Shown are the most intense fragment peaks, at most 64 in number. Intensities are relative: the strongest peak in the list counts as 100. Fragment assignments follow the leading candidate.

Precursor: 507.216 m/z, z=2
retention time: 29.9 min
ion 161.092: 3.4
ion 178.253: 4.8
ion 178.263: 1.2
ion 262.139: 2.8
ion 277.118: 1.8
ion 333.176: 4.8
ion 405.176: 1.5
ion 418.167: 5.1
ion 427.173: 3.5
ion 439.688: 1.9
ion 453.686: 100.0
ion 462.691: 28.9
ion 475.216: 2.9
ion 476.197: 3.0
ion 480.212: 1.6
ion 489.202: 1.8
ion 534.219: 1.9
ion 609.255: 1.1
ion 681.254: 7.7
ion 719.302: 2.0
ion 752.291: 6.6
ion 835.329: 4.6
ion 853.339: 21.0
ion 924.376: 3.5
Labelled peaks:
161.092,y2+ +AA
262.139,y3+ +T
333.176,y4+ +A
480.212,y5+ +M[Oxidation]
609.255,y6+ +E
277.118,b2+ +FE
405.176,b3+ +Q
534.219,b4+ +E
681.254,b5+ +M[Oxidation]
752.291,b6+ +A
853.339,b7+ +T
924.376,b8+ +A
719.302,y7-H2O+
835.329,b7-H2O+
475.216,precursor-CH4SO++
Proposed peptide: FEQEM[Oxidation]ATAA (near certain)
PTMs: oxidation on M5
Molecular formula: C42H64N10O17S
Explained intensity: 31%
Bond coverage: 7 of 8
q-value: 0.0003
Neutral mass: 1012.417 Da
Order taken from the database: F1-E2

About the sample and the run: Sample from Homo sapiens. Sample conditions: material: brain tumor tissue; clinical group: medulloblastoma; extract: HLA class I immunoprecipitation (W6/32). Digestion: none; peptides measured without protease treatment. These are CID spectra acquired on Orbitrap Fusion Lumos.